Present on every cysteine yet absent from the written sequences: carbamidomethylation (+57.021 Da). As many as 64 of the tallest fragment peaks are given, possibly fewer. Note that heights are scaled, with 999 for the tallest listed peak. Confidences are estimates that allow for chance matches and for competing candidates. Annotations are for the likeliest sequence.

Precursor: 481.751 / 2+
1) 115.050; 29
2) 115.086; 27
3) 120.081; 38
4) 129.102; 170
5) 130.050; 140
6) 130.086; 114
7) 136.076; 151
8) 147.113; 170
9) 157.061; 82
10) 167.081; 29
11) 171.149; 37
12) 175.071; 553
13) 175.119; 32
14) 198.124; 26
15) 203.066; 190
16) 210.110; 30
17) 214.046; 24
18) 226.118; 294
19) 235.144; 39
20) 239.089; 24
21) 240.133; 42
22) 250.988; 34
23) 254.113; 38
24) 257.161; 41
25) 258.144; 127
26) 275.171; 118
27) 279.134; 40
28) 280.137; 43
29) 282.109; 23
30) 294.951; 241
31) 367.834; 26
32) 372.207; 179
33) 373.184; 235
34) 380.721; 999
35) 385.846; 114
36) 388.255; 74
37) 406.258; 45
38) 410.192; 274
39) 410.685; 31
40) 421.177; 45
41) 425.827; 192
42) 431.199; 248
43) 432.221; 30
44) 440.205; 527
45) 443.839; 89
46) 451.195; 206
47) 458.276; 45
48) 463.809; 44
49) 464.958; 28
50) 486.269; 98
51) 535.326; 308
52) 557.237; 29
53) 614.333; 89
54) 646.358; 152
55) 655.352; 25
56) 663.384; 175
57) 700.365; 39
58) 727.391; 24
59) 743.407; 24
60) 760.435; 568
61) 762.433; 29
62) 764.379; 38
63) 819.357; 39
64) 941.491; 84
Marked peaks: 120.081 (imm(F)), 129.102 (y1-H2O), 130.086 (y1-NH3), 147.113 (y1), 175.071 (a2), 198.124 (int PQ-CO), 203.066 (b2), 226.118 (int PQ), 257.161 (y2-H2O), 258.144 (y2-NH3), 275.171 (y2), 282.109 (b3-H2O), 372.207 (y6-NH3++), 373.184 (int PQF), 380.721 (y6++), 388.255 (y3), 486.269 (int PQFL), 535.326 (y4), 557.237 (b5-H2O), 614.333 (int PQFLQ), 646.358 (y5-NH3), 663.384 (y5), 743.407 (y6-NH3), 760.435 (y6)
Sequences that fit:
1. DSPQFLQK - very strong
Modifications: none; Calculated mass: 961.4869 Da; From protein: Trehalase (TREH, O43280); Observed mass: 961.487 Da; Order taken from the database: D1-S2

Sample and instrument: Sampled organism(s): Homo sapiens. Digestion was done with trypsin. The method of fragmentation was HCD.